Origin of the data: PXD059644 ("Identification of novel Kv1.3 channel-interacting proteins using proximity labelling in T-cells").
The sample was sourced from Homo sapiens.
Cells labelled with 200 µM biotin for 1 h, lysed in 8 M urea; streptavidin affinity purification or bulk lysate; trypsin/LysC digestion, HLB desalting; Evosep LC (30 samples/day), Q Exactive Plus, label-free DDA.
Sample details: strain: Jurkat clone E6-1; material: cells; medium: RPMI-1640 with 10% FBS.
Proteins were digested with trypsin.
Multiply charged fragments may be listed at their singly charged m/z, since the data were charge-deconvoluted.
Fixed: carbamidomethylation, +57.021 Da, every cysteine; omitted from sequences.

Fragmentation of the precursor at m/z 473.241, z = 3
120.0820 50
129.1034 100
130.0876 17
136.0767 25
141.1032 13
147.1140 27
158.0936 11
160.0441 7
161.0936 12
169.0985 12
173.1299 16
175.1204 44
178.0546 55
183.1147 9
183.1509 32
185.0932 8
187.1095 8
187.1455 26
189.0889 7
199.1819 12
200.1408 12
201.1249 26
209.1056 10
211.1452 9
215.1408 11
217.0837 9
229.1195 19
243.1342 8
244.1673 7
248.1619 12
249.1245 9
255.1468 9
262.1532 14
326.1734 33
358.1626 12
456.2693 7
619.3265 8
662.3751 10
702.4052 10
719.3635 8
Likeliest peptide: TSNLDNAFAHVTK
Estimated confidence: fairly high, 90%
Molecular formula: C61H96N18O21; Calculated mass: 1416.6997 Da; Share of listed intensity explained: 32%; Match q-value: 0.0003; Taxon: Homo sapiens; Precursor neutral mass: 1416.701 Da; Stretches of unproven order: T1-S2, N3-A7, F8-V11
Assigned peaks: immonium F at 120.08; y1-H2O at 129.10; y1-NH3 at 130.09; y1 at 147.11; a2 at 161.09; b2 at 189.09; y2 at 248.16; y6 at 702.41